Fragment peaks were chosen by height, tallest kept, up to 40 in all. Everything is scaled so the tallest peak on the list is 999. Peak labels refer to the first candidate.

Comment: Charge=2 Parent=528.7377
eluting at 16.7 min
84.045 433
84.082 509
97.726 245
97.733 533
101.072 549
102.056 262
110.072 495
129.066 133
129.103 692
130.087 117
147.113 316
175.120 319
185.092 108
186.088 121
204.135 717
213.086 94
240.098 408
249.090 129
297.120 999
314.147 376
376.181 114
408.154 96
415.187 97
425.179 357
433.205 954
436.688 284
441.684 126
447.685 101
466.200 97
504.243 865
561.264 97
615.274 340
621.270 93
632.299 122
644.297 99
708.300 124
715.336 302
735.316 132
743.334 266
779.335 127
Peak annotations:
  147.113 y1+
  204.135 y2+
  376.181 y4+
  433.205 y5+
  504.243 y6+
  632.299 y7+
  297.120 b3+
  425.179 b4+
  129.103 y1-H2O+
  130.087 y1-NH3+
  615.274 y7-NH3+
  743.334 y8-NH3+
  408.154 b4-NH3+
  84.045 a1+
  129.066 internal AG
  186.088 internal GQ
  314.147 internal GQQ
  84.082 imm K-NH3
  101.072 imm Q
Hits:
- (pyro)-QGQQQAGGDGK: secure
Formula: C41H65N15O18; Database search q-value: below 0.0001; Protein match: Heterogeneous nuclear ribonucleoprotein U (Hnrnpu, Q8VEK3); Taxon: Mus musculus; Order not shown by the fragments: Q1-Q3, G8-D9

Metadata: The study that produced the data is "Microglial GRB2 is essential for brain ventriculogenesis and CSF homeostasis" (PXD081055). Material from Mus musculus was analysed. The sample: material: whole brain; genotype: wild type (Grb2 fl/fl control). The protease here was trypsin. Acquisition: HCD on Q Exactive Plus.